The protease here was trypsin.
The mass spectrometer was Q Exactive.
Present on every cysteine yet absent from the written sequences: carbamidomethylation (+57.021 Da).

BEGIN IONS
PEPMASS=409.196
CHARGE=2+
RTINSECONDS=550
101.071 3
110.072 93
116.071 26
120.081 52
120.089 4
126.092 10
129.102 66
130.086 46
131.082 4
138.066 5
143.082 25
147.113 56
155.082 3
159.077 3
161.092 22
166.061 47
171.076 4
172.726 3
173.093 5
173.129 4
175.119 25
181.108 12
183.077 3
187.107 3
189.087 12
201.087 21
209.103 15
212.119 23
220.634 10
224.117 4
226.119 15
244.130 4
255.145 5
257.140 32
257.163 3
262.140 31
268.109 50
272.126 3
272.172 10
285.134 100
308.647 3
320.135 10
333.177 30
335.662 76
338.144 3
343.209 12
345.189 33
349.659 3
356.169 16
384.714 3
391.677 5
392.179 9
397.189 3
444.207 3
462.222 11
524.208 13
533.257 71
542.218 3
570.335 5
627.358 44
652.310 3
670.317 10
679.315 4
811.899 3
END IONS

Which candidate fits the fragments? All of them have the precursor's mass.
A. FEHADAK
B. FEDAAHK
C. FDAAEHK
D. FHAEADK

Answer: D

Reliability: near certain, 99%
Labelled peaks: 110.072 [H immonium], 120.081 [F immonium], 129.102 [y1-H2O], 130.086 [y1-NH3], 147.113 [y1], 173.093 [int. AE-CO], 181.108 [int. HA-CO], 183.077 [int. AE-H2O], 201.087 [int. AE], 209.103 [int. HA], 244.130 [y2-H2O], 257.140 [a2], 262.140 [y2], 272.126 [int. AEA], 285.134 [b2], 320.135 [int. HAE-H2O], 333.177 [y3], 335.662 [y6++], 338.144 [int. HAE], 356.169 [b3], 444.207 [y4-H2O], 462.222 [y4], 533.257 [y5], 652.310 [y6-H2O], 670.317 [y6]